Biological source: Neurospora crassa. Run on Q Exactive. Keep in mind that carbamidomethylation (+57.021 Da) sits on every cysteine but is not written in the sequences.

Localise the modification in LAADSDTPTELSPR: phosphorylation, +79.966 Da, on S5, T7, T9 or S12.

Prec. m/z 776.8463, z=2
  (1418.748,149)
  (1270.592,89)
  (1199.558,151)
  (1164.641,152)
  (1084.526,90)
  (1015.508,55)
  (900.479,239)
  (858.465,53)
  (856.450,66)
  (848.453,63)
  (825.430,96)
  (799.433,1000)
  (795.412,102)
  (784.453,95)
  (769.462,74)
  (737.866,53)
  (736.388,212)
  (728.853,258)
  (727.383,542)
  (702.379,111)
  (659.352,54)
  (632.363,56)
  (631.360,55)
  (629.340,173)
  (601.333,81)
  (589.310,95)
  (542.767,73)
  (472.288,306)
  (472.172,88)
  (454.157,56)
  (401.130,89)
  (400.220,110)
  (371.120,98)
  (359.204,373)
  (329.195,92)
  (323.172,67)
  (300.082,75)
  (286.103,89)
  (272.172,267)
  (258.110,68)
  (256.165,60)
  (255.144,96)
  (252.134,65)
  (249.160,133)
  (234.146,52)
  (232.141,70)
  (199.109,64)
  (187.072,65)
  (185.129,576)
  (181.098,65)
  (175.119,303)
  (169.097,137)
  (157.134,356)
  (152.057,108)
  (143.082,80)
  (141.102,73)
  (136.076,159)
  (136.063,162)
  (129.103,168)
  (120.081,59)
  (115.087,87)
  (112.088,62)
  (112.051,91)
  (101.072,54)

Fits S5, not T7: y8 at 900.479 and y9 at 1015.508. With the modification on S5 there is a fit to y6 at 702.379, y7 at 799.433 and y8 at 900.479; with it on T9 there is not. Judged by y3 at 359.204, y4 at 472.288 and y7 at 799.433, the fit is to S5 and not to S12. So it is S5: LAADS(ph)DTPTELSPR.

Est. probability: 99%
Peak annotations:
112.09: R-NH3 immonium
115.09: internal AA-CO
143.08: internal AA
157.13: a2
175.12: y1
181.10: internal TP-H2O
185.13: b2
187.07: internal AD
199.11: internal TP
255.14: y2-NH3
256.17: b3
258.11: internal AAD
272.17: y2
359.20: y3
400.22: y7^2+
472.29: y4
542.77: y10-H3PO4^2+
601.33: y5
702.38: y6
799.43: y7
900.48: y8
1015.51: y9
1084.53: y10-H3PO4
1199.56: y11-H3PO4
1270.59: y12-H3PO4